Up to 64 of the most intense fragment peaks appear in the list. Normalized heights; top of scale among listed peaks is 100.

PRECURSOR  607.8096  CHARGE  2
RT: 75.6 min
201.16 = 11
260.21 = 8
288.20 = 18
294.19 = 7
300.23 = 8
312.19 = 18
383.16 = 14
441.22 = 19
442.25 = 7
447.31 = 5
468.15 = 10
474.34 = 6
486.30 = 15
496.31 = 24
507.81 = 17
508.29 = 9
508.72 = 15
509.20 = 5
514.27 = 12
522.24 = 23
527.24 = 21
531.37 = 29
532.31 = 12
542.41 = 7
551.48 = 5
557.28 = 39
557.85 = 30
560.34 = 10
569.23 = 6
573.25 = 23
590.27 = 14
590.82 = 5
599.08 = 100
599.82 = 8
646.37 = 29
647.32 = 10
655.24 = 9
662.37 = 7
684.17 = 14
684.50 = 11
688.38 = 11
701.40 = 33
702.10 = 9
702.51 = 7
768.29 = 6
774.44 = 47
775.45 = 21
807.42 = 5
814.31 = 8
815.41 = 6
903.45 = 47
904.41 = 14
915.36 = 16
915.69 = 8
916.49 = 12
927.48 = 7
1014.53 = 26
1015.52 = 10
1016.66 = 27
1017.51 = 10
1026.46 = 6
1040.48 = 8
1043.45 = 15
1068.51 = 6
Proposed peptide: TPLEQDGWIR
ID confidence: 0.99
Molecular formula: C54H83N15O17
Explained intensity: 49%
Cleavages seen: 9 of 9
From protein: Hemerythrin-like domain-containing protein (AB1Y20_012473, A0AB34IKY2)
Protein's organism: Prymnesium parvum
Neutral mass: 1213.605 Da
Order taken from the database: none
Peak identities: 288.20 -> y_2, 294.19 -> b_3-H2O, 312.19 -> b_3, 441.22 -> b_4, 442.25 -> b_4 isotope, 474.34 -> y_3, 514.27 -> y_4-NH3, 531.37 -> y_4, 532.31 -> y_4 isotope, 557.28 -> y_9++, 569.23 -> b_5, 599.08 -> prec-H2O++, 646.37 -> y_5, 647.32 -> y_5 isotope, 774.44 -> y_6, 775.45 -> y_6 isotope, 903.45 -> y_7, 904.41 -> y_7 isotope, 927.48 -> b_8, 1016.66 -> y_8, 1017.51 -> y_8 isotope, 1040.48 -> b_9

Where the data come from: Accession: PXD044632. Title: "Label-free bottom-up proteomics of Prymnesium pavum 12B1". Biological source: Prymnesium parvum. Recorded for this sample: strain: 12B1; material: lyophilized cell pellet; extract: tryptic peptides (urea/SDS lysate). Digestion: trypsin. Tandem mass spectra were obtained on Orbitrap Fusion by means of CID fragmentation. Fragment tolerance: 0.5 m/z.